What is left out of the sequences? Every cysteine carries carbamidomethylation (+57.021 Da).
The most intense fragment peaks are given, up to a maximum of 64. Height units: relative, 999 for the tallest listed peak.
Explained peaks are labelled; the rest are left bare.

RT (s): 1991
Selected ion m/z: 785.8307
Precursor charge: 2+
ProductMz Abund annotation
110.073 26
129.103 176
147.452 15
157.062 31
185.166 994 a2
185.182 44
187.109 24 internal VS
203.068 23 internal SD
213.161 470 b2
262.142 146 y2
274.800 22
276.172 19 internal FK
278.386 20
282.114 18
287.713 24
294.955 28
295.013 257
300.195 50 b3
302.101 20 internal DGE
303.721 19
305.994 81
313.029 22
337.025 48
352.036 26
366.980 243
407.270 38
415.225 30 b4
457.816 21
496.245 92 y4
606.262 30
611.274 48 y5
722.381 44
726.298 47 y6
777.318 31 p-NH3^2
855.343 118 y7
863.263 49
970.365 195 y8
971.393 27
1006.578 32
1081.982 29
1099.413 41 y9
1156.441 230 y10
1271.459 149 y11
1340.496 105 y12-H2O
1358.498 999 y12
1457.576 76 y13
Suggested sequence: IVSDGEDEDDSFKD (0.99)
Mods: none
Calculated mass: 1569.6318 Da
Precursor mass error: +9.5 ppm
Cleavages seen: 11 of 13
Protein match: DNA excision repair protein ERCC-6-like (ERCC6L, Q2NKX8)
Residues: 1026-1039
Taxon: Homo sapiens
Residues the ladder does not order: S11-F12, K13-D14

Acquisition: The sample was taken from Homo sapiens. Fragmentation method: HCD.